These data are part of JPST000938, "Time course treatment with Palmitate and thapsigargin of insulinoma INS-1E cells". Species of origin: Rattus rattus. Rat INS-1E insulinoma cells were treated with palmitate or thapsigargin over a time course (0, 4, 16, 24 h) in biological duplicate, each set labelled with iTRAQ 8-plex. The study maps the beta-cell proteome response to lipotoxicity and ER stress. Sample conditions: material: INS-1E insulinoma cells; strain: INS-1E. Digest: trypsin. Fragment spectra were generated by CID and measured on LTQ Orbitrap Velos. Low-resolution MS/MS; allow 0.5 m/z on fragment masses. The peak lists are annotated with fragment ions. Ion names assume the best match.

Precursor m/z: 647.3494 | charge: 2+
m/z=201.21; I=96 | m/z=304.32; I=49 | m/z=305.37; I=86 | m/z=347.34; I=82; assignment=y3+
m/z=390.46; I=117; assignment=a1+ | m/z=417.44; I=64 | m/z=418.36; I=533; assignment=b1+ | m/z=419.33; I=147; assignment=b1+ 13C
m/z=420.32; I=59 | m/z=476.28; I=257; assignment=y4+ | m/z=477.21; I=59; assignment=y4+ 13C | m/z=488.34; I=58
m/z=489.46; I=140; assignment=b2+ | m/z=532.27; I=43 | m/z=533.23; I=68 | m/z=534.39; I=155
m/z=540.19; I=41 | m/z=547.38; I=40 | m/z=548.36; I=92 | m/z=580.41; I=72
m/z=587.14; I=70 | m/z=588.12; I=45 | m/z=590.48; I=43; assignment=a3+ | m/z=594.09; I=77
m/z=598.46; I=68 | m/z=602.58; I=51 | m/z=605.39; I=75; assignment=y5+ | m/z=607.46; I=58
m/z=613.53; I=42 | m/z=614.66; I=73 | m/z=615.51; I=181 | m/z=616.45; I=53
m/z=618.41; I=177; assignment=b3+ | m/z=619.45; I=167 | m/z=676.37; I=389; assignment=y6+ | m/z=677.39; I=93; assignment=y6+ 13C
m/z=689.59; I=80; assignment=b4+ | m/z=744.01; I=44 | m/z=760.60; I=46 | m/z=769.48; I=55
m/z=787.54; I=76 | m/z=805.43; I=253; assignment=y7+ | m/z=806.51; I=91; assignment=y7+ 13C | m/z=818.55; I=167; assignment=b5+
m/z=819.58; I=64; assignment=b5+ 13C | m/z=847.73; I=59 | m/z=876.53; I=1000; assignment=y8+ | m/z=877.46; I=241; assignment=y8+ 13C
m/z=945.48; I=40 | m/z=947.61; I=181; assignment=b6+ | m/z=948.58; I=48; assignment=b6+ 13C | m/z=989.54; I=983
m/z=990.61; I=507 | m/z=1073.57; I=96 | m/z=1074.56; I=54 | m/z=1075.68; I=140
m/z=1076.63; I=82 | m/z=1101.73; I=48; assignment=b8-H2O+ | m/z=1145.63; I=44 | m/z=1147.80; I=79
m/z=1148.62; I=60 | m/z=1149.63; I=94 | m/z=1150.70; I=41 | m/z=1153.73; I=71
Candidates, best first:
#1 [+304.2054]-LAEAEETAR [very high, 99%]
PTMs: an iTRAQ 8-plex tag on the N-terminus
Monoisotopic mass: 1292.6879 Da
Precursor error: -2.8 ppm
Share of listed intensity explained: 49%
Bond coverage: 6 of 8
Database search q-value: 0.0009
Residues the ladder does not order: T7-R9